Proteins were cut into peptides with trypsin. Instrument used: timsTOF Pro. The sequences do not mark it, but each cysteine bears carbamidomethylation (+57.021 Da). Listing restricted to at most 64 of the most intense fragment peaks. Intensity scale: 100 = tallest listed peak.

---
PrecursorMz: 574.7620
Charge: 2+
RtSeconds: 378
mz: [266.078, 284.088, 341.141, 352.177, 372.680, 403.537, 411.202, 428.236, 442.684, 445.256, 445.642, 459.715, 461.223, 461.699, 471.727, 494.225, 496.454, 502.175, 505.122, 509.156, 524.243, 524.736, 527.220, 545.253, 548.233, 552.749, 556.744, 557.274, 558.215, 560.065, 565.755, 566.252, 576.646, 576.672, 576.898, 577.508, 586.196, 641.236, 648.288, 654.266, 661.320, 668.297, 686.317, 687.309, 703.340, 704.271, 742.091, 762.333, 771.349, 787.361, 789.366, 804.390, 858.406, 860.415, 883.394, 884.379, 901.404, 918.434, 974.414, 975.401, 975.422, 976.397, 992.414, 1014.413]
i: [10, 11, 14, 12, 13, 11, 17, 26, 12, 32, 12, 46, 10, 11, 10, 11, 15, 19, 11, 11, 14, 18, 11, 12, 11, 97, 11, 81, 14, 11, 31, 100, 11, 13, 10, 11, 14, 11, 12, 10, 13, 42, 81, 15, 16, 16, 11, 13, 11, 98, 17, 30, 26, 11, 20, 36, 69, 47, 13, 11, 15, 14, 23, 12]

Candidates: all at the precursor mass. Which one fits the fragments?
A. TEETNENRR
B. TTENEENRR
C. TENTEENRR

Answer: C
Matched b and y ions: 6 for A, 6 for B and 9 for C.

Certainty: confident
Assignments: [(352.177, "y5(2+)"), (428.236, "y3-17"), (445.256, "y3"), (459.715, "y7(2+)"), (524.243, "y8(2+)"), (557.274, "y4-17"), (565.755, "prec-18(2+)"), (566.252, "prec-17(2+)"), (686.317, "y5-17"), (703.340, "y5"), (704.271, "b6"), (787.361, "y6-17"), (804.390, "y6"), (901.404, "y7-17"), (918.434, "y7"), (974.414, "b8"), (975.422, "b8 iso1")]